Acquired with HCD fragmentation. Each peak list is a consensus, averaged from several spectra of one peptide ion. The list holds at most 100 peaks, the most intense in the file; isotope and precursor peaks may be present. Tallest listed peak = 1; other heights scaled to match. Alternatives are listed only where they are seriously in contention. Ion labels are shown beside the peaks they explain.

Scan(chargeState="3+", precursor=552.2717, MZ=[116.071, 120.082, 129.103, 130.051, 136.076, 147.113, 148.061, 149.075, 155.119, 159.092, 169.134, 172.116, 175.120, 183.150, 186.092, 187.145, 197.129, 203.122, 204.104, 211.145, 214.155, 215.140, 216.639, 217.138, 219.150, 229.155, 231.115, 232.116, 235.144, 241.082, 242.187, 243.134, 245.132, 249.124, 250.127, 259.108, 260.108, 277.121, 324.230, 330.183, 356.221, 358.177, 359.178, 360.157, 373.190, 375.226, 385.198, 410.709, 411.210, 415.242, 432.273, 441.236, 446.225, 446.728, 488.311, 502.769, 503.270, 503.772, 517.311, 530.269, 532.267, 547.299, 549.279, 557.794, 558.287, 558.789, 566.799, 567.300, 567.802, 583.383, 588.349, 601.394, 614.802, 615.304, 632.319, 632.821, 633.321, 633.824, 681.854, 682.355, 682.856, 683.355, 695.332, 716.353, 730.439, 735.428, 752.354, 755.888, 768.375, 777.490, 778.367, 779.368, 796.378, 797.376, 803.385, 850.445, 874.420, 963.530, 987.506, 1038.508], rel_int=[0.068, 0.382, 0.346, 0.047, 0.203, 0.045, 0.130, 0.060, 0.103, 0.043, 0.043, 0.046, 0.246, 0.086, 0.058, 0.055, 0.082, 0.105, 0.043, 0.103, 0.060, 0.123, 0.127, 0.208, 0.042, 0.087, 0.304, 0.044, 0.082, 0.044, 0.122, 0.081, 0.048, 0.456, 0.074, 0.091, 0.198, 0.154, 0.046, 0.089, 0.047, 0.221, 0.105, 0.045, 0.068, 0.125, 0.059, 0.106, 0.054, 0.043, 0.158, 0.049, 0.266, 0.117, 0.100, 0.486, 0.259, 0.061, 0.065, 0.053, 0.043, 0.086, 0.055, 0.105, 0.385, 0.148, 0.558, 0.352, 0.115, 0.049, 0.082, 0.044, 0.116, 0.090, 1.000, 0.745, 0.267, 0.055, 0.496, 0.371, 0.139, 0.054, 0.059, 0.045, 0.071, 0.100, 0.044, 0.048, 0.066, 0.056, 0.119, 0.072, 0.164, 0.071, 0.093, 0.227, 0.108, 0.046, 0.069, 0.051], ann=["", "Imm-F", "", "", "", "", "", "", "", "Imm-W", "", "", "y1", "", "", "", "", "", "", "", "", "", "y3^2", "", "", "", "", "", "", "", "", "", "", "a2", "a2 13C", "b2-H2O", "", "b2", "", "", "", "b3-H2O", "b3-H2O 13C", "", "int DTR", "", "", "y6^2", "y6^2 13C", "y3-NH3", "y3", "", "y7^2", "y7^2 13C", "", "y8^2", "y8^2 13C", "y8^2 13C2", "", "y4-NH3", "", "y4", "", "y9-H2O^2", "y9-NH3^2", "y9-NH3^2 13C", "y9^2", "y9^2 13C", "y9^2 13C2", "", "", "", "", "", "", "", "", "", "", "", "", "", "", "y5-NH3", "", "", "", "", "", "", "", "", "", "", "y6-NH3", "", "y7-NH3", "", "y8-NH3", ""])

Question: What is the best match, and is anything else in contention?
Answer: EFVM(ox)QLASWDTRR
Conf.: 0.99
Runners-up: nothing close

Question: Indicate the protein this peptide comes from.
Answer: ECA polysaccharide chain length modulation protein (wzzE, P0AG00), residues 103 to 115.

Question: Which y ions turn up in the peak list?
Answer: y1, y3, y4, y6, y7, y8 and y9.

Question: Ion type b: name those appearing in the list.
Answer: b2.